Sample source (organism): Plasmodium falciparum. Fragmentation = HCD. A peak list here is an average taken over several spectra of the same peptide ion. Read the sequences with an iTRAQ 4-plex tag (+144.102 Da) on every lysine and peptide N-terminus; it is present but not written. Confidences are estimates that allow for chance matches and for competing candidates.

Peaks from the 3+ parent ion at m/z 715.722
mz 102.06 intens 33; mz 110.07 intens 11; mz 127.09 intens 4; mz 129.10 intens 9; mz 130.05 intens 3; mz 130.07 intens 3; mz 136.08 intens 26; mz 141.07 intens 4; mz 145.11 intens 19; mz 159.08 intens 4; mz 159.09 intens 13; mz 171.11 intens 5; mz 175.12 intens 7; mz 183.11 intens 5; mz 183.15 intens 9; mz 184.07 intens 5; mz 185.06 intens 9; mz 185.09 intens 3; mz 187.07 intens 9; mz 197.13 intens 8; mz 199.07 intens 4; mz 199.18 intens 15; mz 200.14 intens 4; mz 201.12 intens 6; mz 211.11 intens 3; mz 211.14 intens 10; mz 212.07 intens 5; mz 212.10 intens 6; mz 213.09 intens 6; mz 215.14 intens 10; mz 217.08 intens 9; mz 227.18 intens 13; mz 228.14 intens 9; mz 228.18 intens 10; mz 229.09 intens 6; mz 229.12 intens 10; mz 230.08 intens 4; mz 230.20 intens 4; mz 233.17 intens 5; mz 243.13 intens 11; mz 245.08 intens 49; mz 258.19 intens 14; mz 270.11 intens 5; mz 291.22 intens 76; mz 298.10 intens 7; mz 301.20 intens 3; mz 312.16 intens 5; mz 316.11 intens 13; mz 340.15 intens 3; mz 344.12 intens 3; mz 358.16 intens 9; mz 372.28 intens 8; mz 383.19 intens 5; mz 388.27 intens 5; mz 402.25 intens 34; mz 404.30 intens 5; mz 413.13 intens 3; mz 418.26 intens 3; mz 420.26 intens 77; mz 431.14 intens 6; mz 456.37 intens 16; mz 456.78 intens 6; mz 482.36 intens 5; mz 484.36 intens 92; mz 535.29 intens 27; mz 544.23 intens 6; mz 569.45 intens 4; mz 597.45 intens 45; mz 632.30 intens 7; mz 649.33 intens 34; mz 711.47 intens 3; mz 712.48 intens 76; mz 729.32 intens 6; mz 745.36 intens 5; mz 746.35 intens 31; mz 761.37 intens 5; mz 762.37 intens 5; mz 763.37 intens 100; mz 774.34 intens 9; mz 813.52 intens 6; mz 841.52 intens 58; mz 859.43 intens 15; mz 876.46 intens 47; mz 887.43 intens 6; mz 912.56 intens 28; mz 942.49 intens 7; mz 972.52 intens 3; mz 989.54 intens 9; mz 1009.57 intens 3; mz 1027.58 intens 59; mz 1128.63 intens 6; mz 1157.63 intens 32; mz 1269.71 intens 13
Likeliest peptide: LLILDEADELINNDEK - 99%
Modified residues: only the fixed ones; Matched intensity: 79%
Matched peaks: 291.22 is y1, 420.26 is y2, 535.29 is y3, 649.33 is y4, 763.37 is y5, 876.46 is y6, 989.54 is y7, 258.19 is b1, 484.36 is b3, 597.45 is b4, 712.48 is b5, 841.52 is b6, 912.56 is b7, 1027.58 is b8, 1269.71 is b10, 402.25 is y2-H2O, 632.30 is y4-NH3, 745.36 is y5-H2O, 746.35 is y5-NH3, 859.43 is y6-NH3, 972.52 is y7-NH3, 1009.57 is b8-H2O, 230.20 is a1, 456.37 is a3, 569.45 is a4, 813.52 is a6, 159.08 is internal AD-CO, 187.07 is internal AD, 199.18 is internal LI-CO, 200.14 is internal IN-CO, 201.12 is internal LD-CO, 215.14 is internal EL-CO, 217.08 is internal DE-CO, 227.18 is internal LI, 228.14 is internal IN, 229.09 is internal NN, 229.12 is internal LD, 230.08 is internal ND, 243.13 is internal EL, 245.08 is internal DE, 298.10 is internal DEA-H2O, 316.11 is internal DEA, 340.15 is internal LDE-H2O, 344.12 is internal NND, 358.16 is internal LDE, 431.14 is internal DEAD, 102.06 is E immonium, 145.11 is tag ion